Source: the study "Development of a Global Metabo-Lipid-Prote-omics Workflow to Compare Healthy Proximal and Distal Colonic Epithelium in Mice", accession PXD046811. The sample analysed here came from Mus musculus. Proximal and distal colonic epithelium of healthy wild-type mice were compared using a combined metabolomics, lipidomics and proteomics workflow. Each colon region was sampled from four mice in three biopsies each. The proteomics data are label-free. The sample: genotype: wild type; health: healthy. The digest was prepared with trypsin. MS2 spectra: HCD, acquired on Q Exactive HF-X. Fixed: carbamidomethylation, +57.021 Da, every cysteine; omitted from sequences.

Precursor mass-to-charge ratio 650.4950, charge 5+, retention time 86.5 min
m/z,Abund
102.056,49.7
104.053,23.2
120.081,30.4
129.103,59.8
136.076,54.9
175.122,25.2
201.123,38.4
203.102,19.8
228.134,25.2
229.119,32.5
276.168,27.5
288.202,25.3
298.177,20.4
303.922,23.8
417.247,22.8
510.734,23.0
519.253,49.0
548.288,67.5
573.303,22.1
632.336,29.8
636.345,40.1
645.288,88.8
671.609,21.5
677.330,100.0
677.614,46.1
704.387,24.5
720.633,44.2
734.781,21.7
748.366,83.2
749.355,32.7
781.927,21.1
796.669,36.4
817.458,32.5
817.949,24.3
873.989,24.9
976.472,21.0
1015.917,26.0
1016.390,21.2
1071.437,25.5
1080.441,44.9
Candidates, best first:
- EAGHGSDKEDISRDTEGMDEIDLAEMELR (highly likely)
PTMs: none | Elemental formula: C130H210N38O55S2 | Calculated monoisotopic mass: 3247.4245 Da | Intensity explained: 49% | Bonds covered: 10 of 28 | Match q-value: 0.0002 | From protein: Plasma membrane calcium-transporting ATPase 4 (Atp2b4, Q6Q477) | Stretches of unproven order: E1-D19
Peaks accounted for:
  677.33 y5
  748.37 y6
  548.29 y4
  102.06 a1
  677.61 b19 3+
  1080.44 b20 2+
  720.63 b20 3+
  201.12 int(IS)
  796.67 b22 3+
  229.12 int(DI)
  1015.92 b19 2+
  1071.44 b20-H2O 2+
  288.20 y2
  175.12 y1
  104.05 M immonium
  417.25 y3
  976.47 y8